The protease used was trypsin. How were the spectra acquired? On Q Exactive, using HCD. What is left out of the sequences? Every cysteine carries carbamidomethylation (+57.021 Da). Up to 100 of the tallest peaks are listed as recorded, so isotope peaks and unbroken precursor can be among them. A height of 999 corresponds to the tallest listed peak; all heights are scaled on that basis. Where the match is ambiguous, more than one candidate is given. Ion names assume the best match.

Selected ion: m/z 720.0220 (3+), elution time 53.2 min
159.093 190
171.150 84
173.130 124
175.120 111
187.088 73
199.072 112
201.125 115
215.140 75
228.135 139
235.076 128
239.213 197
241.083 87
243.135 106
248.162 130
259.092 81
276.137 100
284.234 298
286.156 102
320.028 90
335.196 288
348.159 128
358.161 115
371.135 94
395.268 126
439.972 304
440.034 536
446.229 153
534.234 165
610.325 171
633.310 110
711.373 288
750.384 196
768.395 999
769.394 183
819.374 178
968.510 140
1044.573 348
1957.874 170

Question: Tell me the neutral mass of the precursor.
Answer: The value is 2157.044 Da, the product of (m/z − 1.00728) and 3.

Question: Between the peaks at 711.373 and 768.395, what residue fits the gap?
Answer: For a gap of 57.022, the match is glycine (G), with residue mass 57.021.

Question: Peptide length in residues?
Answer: A total of 19 residues.

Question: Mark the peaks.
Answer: y7 768.395; y3 335.196; y6 711.373; y7-H2O 750.384; y3-H2O(2+) 159.093; y7+i 769.394; b7 819.374; y5 610.325; y4-NH3 446.229; y9 968.510; y2 248.162; internal SM(+15.99) 235.076; internal SM(+15.99)L 348.159; internal SL-CO 173.130; internal SL 201.125; internal DLE 358.161; b5 633.310; internal LE 243.135; b2 286.156; internal FQ 276.137; internal EE-H2O 241.083; internal EE 259.092; internal LE-CO 215.140

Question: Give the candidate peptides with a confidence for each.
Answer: VWSM(+15.99)LADLEESLGTFQSTK
Assignment confidence: almost certain, 99%
Other possibilities: none

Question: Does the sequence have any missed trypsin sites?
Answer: None present.